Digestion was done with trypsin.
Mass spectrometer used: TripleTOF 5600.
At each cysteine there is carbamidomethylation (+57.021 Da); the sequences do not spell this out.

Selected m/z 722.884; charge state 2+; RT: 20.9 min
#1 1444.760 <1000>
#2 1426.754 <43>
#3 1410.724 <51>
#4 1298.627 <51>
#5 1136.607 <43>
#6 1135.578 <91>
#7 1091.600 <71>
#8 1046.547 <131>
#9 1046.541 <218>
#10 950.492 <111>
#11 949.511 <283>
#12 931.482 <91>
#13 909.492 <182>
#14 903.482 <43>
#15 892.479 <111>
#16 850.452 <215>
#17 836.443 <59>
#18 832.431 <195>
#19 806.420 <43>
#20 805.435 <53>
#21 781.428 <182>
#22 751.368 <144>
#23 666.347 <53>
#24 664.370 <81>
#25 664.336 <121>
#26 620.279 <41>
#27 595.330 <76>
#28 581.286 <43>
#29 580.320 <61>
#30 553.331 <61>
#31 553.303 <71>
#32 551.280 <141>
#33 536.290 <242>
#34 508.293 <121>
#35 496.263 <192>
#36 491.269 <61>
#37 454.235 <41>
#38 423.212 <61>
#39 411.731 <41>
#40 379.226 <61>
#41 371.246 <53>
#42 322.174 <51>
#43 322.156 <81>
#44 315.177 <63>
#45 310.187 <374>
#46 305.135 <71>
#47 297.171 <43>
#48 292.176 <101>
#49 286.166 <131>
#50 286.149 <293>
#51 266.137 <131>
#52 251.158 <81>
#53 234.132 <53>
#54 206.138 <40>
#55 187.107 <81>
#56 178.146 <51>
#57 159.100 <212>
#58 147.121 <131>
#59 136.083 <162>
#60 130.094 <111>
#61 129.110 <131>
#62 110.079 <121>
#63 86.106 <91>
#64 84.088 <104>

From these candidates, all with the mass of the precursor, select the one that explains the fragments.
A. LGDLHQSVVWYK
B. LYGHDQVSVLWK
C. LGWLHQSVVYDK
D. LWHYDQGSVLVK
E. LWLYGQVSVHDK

A, sequence LGDLHQSVVWYK. b and y ion matches: 16 for A, 2 for B, 3 for C, 2 for D and 3 for E.

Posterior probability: 0.99
Identified fragments:
m/z 310.187: y2
m/z 496.263: y3
m/z 595.330: y4
m/z 781.428: y6
m/z 909.492: y7
m/z 1046.541: y8
m/z 580.320: y9 2+
m/z 666.347: y11 2+
m/z 286.149: b3
m/z 536.290: b5
m/z 664.336: b6
m/z 751.368: b7
m/z 850.452: b8
m/z 949.511: b9
m/z 1135.578: b10
m/z 1298.627: b11
m/z 892.479: y7-NH3
m/z 832.431: b8-H2O
m/z 931.482: b9-H2O
m/z 508.293: a5
m/z 1444.760: p
m/z 187.107: SV internal